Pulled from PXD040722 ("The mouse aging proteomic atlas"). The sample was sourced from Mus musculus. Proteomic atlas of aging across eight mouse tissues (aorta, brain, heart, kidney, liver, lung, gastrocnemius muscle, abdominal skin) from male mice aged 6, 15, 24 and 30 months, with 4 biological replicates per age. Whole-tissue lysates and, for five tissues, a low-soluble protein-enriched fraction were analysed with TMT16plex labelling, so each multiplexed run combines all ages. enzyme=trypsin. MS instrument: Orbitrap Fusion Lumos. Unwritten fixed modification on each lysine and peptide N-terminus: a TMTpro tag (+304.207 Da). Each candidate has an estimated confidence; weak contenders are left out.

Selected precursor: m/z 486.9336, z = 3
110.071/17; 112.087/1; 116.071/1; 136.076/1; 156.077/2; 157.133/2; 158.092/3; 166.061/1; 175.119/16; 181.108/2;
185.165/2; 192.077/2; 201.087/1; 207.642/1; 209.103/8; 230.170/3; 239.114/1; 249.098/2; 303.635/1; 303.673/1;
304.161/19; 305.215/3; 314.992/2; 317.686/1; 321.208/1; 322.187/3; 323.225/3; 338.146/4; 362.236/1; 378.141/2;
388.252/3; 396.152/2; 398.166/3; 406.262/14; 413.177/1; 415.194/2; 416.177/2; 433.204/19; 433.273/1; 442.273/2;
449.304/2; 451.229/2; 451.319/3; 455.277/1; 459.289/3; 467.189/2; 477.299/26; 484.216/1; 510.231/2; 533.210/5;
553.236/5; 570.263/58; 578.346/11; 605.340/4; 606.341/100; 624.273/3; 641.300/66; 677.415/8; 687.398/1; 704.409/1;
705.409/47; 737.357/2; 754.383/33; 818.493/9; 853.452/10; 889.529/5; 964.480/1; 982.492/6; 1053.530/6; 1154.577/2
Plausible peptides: {"TAEVLAHEER": "near certain"}
Error: -0.6 ppm; Backbone bonds with an ion: 9 of 9; Source protein: Tuftelin-interacting protein 11 (Tfip11, Q9ERA6); Species: Mus musculus; Precursor neutral mass: 1457.779 Da
Annotated peaks: 110.07 imm(H); 112.09 imm(R-NH3); 158.09 y1-NH3; 175.12 y1; 181.11 internal AH-CO; 201.09 internal AE; 209.10 internal AH; 304.16 y2; 305.22 intact tag; 322.19 internal LAH; 338.15 internal AHE; 378.14 internal HEE-H2O; 396.15 internal HEE; 406.26 b1; 415.19 y3-H2O; 416.18 y3-NH3; 433.20 y3; 449.30 a2; 451.23 internal LAHE; 459.29 b2-H2O; 467.19 internal AHEE; 477.30 b2; 553.24 y4-NH3; 570.26 y4; 578.35 a3; 606.34 b3; 624.27 y5-NH3; 641.30 y5; 677.42 a4; 687.40 b4-H2O; 705.41 b4; 737.36 y6-NH3; 754.38 y6; 818.49 b5; 853.45 y7; 889.53 b6; 964.48 y8-H2O; 982.49 y8; 1053.53 y9